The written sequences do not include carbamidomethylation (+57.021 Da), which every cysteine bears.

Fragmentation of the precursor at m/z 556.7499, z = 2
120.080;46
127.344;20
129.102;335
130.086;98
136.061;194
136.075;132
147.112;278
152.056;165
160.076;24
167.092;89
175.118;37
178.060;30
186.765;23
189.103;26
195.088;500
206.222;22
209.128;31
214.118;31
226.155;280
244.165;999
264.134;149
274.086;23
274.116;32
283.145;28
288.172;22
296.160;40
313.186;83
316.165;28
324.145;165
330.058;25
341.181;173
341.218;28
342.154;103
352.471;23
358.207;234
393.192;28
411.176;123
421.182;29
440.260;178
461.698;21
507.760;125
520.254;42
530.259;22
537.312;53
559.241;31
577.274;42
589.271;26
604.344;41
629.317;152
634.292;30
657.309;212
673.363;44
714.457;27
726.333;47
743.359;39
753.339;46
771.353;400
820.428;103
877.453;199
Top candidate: HGFS(ph)FVNPK (confidence 99%)
Chemical formula: C49H70N13O15P | Precursor error: +0.0 ppm | Explained intensity: 64% | Protein match: Protein kinase C delta type (Prkcd, P28867) | Residues: 659-667 | Neutral mass: 1111.485 Da | Termini: one end was not made by the enzyme | Stretches of unproven order: H1-G2, F5-V6
Ion assignments:
- 244.165: y2
- 195.088: b2
- 129.102: y1-18
- 226.155: y2-18
- 147.112: y1
- 358.207: y3
- 657.309: b6-98
- 877.453: y8-98
- 341.181: y3-17
- 324.145: b3-18
- 507.760: parent-98^2+
- 411.176: b4-98
- 820.428: y7-98
- 342.154: b3
- 130.086: y1-17
- 167.092: a2
- 753.339: y6-18
- 120.080: F immonium
- 673.363: y6-98
- 604.344: y5
- 214.118: VN internal

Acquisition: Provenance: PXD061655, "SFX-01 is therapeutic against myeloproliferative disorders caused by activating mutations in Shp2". The sample was obtained from Mus musculus. Enzyme: trypsin. Instrument used: Q Exactive.